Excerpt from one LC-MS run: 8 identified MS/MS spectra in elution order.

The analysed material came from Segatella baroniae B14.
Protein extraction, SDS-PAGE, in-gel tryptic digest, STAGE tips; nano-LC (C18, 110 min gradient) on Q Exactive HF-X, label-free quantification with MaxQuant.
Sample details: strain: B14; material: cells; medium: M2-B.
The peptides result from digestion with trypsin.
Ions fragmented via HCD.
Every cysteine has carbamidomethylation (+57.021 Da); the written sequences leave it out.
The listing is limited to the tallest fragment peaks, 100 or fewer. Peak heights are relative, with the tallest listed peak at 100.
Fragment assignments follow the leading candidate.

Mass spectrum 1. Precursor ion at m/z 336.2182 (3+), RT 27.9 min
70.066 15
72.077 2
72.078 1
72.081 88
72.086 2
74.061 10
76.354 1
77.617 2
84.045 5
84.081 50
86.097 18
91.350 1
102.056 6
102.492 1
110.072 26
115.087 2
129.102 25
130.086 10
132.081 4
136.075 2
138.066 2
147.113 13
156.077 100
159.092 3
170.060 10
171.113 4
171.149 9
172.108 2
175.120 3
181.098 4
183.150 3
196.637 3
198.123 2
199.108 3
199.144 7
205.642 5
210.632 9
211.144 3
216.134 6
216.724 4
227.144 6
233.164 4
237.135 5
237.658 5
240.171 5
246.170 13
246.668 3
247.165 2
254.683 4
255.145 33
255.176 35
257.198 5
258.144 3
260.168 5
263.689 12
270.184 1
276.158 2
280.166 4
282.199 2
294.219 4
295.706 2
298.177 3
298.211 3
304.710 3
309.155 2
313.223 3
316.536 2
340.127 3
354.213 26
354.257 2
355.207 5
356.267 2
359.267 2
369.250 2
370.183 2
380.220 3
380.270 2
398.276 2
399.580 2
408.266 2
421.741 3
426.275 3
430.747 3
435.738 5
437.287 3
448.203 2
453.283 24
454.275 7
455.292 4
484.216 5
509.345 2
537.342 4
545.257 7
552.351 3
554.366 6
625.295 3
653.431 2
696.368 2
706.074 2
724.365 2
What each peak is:
* 70.066 = immonium P
* 72.081 = immonium V
* 74.061 = immonium T
* 84.081 = immonium K-NH3
* 110.072 = immonium H
* 129.102 = b2²⁺
* 138.066 = y1-H2O
* 156.077 = y1
* 171.113 = int PT-CO
* 171.149 = int VV-CO
* 181.098 = int PT-H2O
* 199.108 = int PT
* 199.144 = int VV
* 227.144 = y4²⁺
* 237.135 = y2-H2O
* 240.171 = b2-NH3
* 255.145 = y2
* 257.198 = b2
* 280.166 = int PTV-H2O
* 298.177 = int PTV
* 298.211 = int VVV
* 354.213 = y3
* 437.287 = b4-H2O
* 453.283 = y4
* 537.342 = b5-NH3
* 552.351 = y5
* 554.366 = b5
* 653.431 = b6
Peptide matches:
* KKPTVVVVH (confident)
Matched intensity: 61%
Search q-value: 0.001
Protein's organism: Segatella baroniae

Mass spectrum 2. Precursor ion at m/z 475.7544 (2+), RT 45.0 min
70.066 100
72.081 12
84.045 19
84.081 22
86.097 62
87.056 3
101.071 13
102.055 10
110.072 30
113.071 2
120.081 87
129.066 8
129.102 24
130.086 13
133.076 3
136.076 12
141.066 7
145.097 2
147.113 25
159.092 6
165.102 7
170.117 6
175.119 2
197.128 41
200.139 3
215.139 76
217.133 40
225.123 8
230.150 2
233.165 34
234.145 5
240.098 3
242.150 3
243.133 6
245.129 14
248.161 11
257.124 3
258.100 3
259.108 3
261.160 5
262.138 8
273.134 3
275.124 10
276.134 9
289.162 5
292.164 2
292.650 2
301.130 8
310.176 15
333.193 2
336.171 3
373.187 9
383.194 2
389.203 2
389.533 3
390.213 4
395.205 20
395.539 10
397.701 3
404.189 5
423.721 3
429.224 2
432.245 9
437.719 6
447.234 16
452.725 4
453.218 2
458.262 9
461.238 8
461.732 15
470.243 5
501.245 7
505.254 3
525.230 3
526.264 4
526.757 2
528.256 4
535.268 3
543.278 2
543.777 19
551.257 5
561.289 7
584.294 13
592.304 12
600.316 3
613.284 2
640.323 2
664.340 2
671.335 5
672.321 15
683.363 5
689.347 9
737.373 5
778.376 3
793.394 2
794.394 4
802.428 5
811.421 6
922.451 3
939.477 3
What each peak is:
* 84.045 = immonium E-H2O
* 84.081 = immonium K-NH3
* 86.097 = immonium L/I
* 101.071 = immonium Q
* 102.055 = immonium E
* 120.081 = immonium F
* 129.102 = y1-H2O
* 130.086 = y1-NH3
* 147.113 = y1
* 233.165 = a2
* 261.160 = b2
* 262.138 = y2
* 336.171 = y6-H2O²⁺
* 432.245 = y4
* 543.278 = y5-H2O
* 561.289 = y5
* 671.335 = b6-NH3
* 672.321 = y6-NH3
* 689.347 = y6
* 802.428 = y7
Peptide matches:
* FLQEGLDK via the M+1 peak (fairly confident)
Matched intensity: 34%
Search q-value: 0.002
Protein's organism: Segatella baroniae

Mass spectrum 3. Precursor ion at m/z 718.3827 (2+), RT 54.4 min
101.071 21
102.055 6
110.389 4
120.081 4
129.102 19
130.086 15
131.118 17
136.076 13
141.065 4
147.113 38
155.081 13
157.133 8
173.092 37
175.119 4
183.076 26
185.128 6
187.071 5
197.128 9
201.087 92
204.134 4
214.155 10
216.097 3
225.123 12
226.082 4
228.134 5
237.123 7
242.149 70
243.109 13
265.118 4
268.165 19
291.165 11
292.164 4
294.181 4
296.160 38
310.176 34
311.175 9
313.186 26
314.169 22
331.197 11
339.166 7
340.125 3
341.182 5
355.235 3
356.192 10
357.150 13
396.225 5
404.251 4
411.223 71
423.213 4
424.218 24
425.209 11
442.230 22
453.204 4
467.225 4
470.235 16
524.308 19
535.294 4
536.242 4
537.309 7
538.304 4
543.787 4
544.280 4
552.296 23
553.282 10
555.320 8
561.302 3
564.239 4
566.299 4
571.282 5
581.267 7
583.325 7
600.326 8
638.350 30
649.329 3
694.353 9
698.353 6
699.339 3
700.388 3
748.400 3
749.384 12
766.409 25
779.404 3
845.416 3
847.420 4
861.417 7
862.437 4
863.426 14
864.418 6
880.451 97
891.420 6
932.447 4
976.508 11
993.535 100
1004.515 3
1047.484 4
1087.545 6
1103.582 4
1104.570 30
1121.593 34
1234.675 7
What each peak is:
* 101.071 = immonium Q
* 102.055 = a1
* 129.102 = y1-H2O
* 130.086 = y1-NH3
* 136.076 = immonium Y
* 147.113 = y1
* 157.133 = int AL-CO
* 173.092 = a2
* 183.076 = b2-H2O
* 185.128 = int AL
* 201.087 = b2
* 214.155 = int LQ-CO
* 228.134 = int LN
* 237.123 = int TY-CO
* 242.149 = int LQ
* 243.109 = int NQ
* 265.118 = int TY
* 292.164 = y2-H2O
* 296.160 = b3-H2O
* 310.176 = y2
* 313.186 = int ALQ
* 314.169 = b3
* 355.235 = int LQL
* 356.192 = int QLN
* 357.150 = int NQN
* 411.223 = y3
* 424.218 = b4-H2O
* 442.230 = b4
* 470.235 = int LNQN
* 524.308 = y4
* 552.296 = y9-H2O²⁺
* 561.302 = y9²⁺
* 638.350 = y5
* 748.400 = y6-H2O
* 749.384 = y6-NH3
* 766.409 = y6
* 779.404 = b7-H2O
* 862.437 = y7-H2O
* 863.426 = y7-NH3
* 880.451 = y7
* 976.508 = y8-NH3
* 993.535 = y8
* 1103.582 = y9-H2O
* 1104.570 = y9-NH3
* 1121.593 = y9
* 1234.675 = y10
Peptide matches:
* EALQLNQNITYK via the M+1 peak (confident)
Matched intensity: 77%
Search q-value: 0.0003
Protein's organism: Segatella baroniae

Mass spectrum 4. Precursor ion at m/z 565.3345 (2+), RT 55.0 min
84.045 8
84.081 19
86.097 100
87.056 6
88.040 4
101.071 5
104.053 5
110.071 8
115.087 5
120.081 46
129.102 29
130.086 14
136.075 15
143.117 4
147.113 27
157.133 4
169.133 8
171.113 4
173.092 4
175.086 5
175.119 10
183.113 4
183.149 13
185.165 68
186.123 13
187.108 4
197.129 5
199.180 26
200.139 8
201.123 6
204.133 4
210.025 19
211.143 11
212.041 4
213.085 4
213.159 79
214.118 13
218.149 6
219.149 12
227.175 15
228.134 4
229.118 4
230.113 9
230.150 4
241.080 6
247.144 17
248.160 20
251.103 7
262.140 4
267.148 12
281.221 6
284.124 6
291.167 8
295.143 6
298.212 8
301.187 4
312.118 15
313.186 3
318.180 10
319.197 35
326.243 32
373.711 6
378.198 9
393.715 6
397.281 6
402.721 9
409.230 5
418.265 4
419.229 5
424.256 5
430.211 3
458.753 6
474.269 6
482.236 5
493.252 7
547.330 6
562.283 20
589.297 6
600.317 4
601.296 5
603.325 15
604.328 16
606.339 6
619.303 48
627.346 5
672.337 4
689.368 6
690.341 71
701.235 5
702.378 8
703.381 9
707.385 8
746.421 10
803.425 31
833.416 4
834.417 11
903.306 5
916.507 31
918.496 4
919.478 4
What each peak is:
* 84.081 = immonium K-NH3
* 86.097 = immonium L/I
* 129.102 = y1-H2O
* 130.086 = y1-NH3
* 147.113 = y1
* 185.165 = a2
* 186.123 = y2-H2O
* 187.108 = y2-NH3
* 199.180 = int LL-CO
* 204.133 = y2
* 213.159 = b2
* 227.175 = int LL
* 291.167 = y3
* 298.212 = int LLA
* 326.243 = b3
* 378.198 = y4
* 397.281 = int VLLA
* 458.753 = y10²⁺
* 562.283 = y6
* 601.296 = y7-H2O
* 619.303 = y7
* 690.341 = y8
* 803.425 = y9
* 916.507 = y10
Peptide matches:
* LVLLAGPSSSGK via the M+1 peak (confident)
Matched intensity: 52%
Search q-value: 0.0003
Protein's organism: Segatella baroniae

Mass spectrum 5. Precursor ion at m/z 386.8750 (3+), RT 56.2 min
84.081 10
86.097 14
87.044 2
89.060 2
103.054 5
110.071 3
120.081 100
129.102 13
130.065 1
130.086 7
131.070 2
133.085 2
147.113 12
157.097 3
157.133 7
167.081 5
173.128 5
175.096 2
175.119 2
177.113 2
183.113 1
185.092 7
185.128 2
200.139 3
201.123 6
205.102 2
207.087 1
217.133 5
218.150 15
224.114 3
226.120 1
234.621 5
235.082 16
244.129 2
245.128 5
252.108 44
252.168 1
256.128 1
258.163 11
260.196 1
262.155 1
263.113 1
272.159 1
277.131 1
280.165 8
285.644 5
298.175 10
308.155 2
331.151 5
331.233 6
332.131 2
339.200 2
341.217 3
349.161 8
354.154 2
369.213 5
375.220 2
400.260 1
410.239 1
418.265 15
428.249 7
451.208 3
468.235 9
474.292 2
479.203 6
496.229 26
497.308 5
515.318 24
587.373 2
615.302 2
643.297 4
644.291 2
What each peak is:
* 84.081 = immonium K-NH3
* 86.097 = immonium L/I
* 110.071 = immonium H
* 120.081 = immonium F
* 129.102 = y1-H2O
* 130.086 = y1-NH3
* 147.113 = y1
* 157.097 = int PS-CO
* 157.133 = int LA-CO
* 167.081 = int PS-H2O
* 185.092 = int PS
* 185.128 = int LA
* 200.139 = y2-H2O
* 201.123 = y2-NH3
* 217.133 = int PF-CO
* 218.150 = y2
* 224.114 = a2
* 235.082 = b2-NH3
* 245.128 = int PF
* 252.108 = b2
* 258.163 = y5²⁺
* 272.159 = int SLA
* 280.165 = int PSL-H2O
* 298.175 = int PSL
* 331.151 = b3-H2O
* 331.233 = y3
* 332.131 = b3-NH3
* 349.161 = b3
* 369.213 = int PSLA
* 418.265 = y4
* 468.235 = a4
* 479.203 = b4-NH3
* 496.229 = b4
* 497.308 = y5-H2O
* 515.318 = y5
* 615.302 = a5
* 643.297 = b5
Peptide matches:
* NHPFFPSLAK via the M+1 peak (confident)
Matched intensity: 84%
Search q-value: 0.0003
Protein's organism: Segatella baroniae

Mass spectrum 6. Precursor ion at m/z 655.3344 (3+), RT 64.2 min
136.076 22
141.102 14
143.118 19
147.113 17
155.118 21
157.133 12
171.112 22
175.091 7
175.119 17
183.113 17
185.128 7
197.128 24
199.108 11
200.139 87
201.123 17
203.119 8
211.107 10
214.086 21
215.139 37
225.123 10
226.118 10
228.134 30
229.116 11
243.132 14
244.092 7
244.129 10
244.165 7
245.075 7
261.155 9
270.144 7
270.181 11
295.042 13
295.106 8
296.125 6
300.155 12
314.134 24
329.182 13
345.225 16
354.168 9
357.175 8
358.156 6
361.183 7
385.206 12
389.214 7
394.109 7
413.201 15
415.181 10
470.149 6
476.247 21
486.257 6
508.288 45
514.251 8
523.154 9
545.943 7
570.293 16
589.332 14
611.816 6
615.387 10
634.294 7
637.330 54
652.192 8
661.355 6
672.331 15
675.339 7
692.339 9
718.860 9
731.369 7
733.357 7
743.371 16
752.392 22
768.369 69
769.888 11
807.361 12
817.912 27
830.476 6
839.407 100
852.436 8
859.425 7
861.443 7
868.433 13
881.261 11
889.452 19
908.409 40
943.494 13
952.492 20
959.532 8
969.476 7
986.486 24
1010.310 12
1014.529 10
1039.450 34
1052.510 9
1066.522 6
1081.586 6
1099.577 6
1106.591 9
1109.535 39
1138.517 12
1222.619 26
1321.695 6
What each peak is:
* 136.076 = immonium Y
* 147.113 = y1
* 200.139 = a2
* 211.107 = b2-NH3
* 228.134 = b2
* 244.129 = y2-NH3
* 261.155 = y2
* 270.181 = int VLG
* 296.125 = int PTD-H2O
* 300.155 = int TPT
* 314.134 = int PTD
* 329.182 = b3
* 385.206 = int DVLG
* 389.214 = y4
* 413.201 = int PTDV
* 415.181 = int TPTD
* 476.247 = y5
* 589.332 = y6
* 611.816 = y11²⁺
* 661.355 = y12²⁺
* 718.860 = y13²⁺
* 752.392 = y7
* 817.912 = y15²⁺
* 859.425 = y16-H2O²⁺
* 868.433 = y16²⁺
* 889.452 = y8
* 1052.510 = y9
* 1109.535 = y10
* 1222.619 = y11
* 1321.695 = y12
Peptide matches:
* NITPTDVLGYHYISGANK via the M+1 peak (confident)
Matched intensity: 33%
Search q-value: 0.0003
Protein's organism: Segatella baroniae

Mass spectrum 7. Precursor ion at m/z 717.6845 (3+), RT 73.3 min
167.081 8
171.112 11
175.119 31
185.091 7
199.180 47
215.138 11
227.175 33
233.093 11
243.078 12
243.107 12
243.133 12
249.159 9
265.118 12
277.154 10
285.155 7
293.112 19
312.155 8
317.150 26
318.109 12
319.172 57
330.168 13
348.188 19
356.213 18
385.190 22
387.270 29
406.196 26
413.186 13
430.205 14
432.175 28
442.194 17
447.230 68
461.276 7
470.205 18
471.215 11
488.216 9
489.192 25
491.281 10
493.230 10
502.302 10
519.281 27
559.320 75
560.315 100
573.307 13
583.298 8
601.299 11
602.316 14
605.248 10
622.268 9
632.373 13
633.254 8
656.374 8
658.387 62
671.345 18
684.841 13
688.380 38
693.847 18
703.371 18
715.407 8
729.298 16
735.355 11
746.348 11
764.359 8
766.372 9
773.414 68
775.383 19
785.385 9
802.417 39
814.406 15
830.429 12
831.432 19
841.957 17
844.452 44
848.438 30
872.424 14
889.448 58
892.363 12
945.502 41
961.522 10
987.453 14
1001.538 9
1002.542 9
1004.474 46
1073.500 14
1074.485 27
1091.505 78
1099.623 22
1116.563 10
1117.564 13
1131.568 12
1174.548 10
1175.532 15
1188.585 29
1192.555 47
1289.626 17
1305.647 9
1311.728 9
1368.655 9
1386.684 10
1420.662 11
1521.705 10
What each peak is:
* 175.119 = y1
* 233.093 = a2
* 243.078 = b2-H2O
* 318.109 = b3
* 387.270 = y3
* 413.186 = b4-H2O
* 442.194 = int PTGGE
* 470.205 = b5-H2O
* 488.216 = b5
* 502.302 = y4
* 559.320 = y5
* 573.307 = a6
* 583.298 = b6-H2O
* 601.299 = b6
* 658.387 = y6
* 684.841 = y14-H2O²⁺
* 693.847 = y14²⁺
* 746.348 = b7-H2O
* 764.359 = b7
* 766.372 = y15-H2O²⁺
* 773.414 = y7
* 775.383 = y15²⁺
* 844.452 = y8
* 945.502 = y9
* 1131.568 = y11
* 1188.585 = y12
* 1289.626 = y13
* 1386.684 = y14
Peptide matches:
* EMGIGIYPTGGETADVGDLVR via the M+1 peak (confident)
Matched intensity: 30%
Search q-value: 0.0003
Protein's organism: Segatella baroniae

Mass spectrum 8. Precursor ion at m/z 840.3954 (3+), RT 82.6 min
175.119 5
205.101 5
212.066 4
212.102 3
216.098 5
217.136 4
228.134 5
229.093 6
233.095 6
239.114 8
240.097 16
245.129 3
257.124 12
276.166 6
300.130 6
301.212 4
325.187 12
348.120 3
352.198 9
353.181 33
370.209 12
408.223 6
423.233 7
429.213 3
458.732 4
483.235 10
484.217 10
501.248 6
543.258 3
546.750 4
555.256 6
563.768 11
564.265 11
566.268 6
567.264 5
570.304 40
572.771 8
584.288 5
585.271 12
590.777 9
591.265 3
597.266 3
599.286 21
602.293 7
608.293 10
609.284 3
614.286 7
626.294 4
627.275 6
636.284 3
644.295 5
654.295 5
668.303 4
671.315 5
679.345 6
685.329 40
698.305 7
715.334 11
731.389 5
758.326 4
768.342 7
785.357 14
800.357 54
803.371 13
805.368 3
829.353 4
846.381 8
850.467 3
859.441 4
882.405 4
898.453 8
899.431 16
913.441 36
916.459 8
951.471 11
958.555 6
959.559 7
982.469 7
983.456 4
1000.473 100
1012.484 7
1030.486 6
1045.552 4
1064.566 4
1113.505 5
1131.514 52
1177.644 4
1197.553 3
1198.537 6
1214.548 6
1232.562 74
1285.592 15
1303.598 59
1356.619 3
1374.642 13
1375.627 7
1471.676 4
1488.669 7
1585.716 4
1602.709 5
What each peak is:
* 175.119 = y1
* 205.101 = int MT-CO
* 228.134 = int NL
* 229.093 = int NN
* 233.095 = int MT
* 239.114 = b2-H2O
* 240.097 = b2-NH3
* 257.124 = b2
* 276.166 = y2
* 300.130 = int NNA
* 352.198 = b3-H2O
* 353.181 = b3-NH3
* 370.209 = b3
* 423.233 = y3
* 483.235 = b4-H2O
* 484.217 = b4-NH3
* 501.248 = b4
* 570.304 = y4
* 584.288 = b5-H2O
* 585.271 = b5-NH3
* 602.293 = b5
* 668.303 = y5-NH3
* 671.315 = b6-H2O
* 685.329 = y5
* 785.357 = b7-H2O
* 800.357 = y6
* 803.371 = b7
* 899.431 = b8-NH3
* 913.441 = y7
* 916.459 = b8
* 982.469 = y8-H2O
* 1000.473 = y8
* 1012.484 = b9-H2O
* 1113.505 = y9-H2O
* 1131.514 = y9
* 1214.548 = y10-H2O
* 1232.562 = y10
* 1285.592 = y11-H2O
* 1303.598 = y11
* 1356.619 = y12-H2O
* 1374.642 = y12
* 1488.669 = y13
* 1602.709 = y14
Peptide matches:
* QQIMTSNLNNAATMSIDDFFTR via the M+1 peak (confident)
Matched intensity: 70%
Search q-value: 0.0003
Protein's organism: Segatella baroniae